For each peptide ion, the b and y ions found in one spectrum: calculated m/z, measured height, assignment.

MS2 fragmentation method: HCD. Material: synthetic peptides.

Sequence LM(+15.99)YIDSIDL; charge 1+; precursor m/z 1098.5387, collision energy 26
247.129, int 2 "y2"
261.127, int 58 "b2"
424.190, int 100 "b3"
447.245, int 2 "y4"
537.274, int 50 "b4"
562.272, int 5 "y5"
652.301, int 54 "b5"
675.356, int 18 "y6"
739.333, int 55 "b6"
838.419, int 15 "y7"
852.417, int 40 "b7"
967.444, int 34 "b8"
985.455, int 2 "y8"

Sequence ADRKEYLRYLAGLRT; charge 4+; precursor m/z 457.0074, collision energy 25
300.659, int 33 "b5^2+"
436.907, int 33 "b10^3+"
446.272, int 100 "y4"
460.586, int 67 "b11^3+"
517.309, int 67 "y5"
531.825, int 33 "y9^2+"
585.328, int 67 "y14^3+"
613.356, int 67 "y10^2+"

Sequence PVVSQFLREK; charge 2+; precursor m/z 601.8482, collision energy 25
147.113, int 16 "y1"
197.128, int 100 "b2"
276.155, int 8 "y2"
296.197, int 47 "b3"
383.229, int 9 "b4"
432.257, int 18 "y3"
454.253, int 3 "y7^2+"
464.274, int 7 "b8^2+"
503.788, int 63 "y8^2+"
511.287, int 8 "b5"
528.795, int 17 "b9^2+"
545.341, int 13 "y4"
553.322, int 20 "y9^2+"
658.356, int 6 "b6"
692.409, int 29 "y5"
771.440, int 3 "b7"
820.468, int 16 "y6"
907.500, int 75 "y7"
927.541, int 9 "b8"
1006.568, int 95 "y8"
1056.584, int 11 "b9"
1105.636, int 9 "y9"

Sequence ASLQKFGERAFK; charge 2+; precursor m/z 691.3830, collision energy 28
147.113, int 18 "y1"
159.076, int 7 "b2"
272.160, int 9 "b3"
294.181, int 10 "y2"
365.218, int 7 "y3"
400.219, int 23 "b4"
491.777, int 12 "y8^2+"
509.277, int 4 "b9^2+"
521.319, int 12 "y4"
528.314, int 5 "b5"
544.796, int 5 "b10^2+"
555.806, int 26 "y9^2+"
612.348, int 42 "y10^2+"
618.330, int 31 "b11^2+"
650.362, int 7 "y5"
655.864, int 26 "y11^2+"
675.382, int 21 "b6"
707.383, int 48 "y6"
854.452, int 100 "y7"
861.446, int 4 "b8"
982.547, int 60 "y8"
1017.548, int 7 "b9"
1088.585, int 6 "b10"
1110.605, int 19 "y9"
1235.653, int 6 "b11"